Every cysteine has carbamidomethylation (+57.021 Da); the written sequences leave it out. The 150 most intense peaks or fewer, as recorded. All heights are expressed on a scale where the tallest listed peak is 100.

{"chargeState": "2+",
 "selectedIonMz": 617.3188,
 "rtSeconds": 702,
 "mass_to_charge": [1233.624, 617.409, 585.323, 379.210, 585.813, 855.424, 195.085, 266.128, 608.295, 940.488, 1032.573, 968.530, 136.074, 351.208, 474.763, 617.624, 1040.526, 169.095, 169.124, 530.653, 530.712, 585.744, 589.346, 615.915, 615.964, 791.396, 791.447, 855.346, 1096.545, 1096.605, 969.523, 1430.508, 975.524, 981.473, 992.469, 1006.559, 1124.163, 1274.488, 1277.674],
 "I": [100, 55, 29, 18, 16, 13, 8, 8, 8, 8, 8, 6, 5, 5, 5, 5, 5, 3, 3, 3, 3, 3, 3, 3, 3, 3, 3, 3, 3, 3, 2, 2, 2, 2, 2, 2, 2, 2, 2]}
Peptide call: HGAIPLSTYM(+15.99)K (very strong, 99%)
Modifications: oxidation on M10
Formula: C55H88N14O16S
Calculated mass: 1232.6223 Da
Error: +0.6 ppm
Intensity explained: 58%
Bond coverage: 5 of 10
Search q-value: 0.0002
Neutral mass: 1232.623 Da
Ions assigned:
136.07 → Y immonium
195.09 → b2
266.13 → b3
379.21 → b4
585.32 → parent-CH4SO²⁺
589.35 → b6
855.42 → y7
940.49 → b9
968.53 → y8
1032.57 → y10-CH4SO
1233.62 → parent

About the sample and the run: Experimental condition: organism: Schwanniomyces etchellsii; strain: CECT 11406; material: yeast cells. Digestion of the proteins employed trypsin. Instrument: TripleTOF 6600+.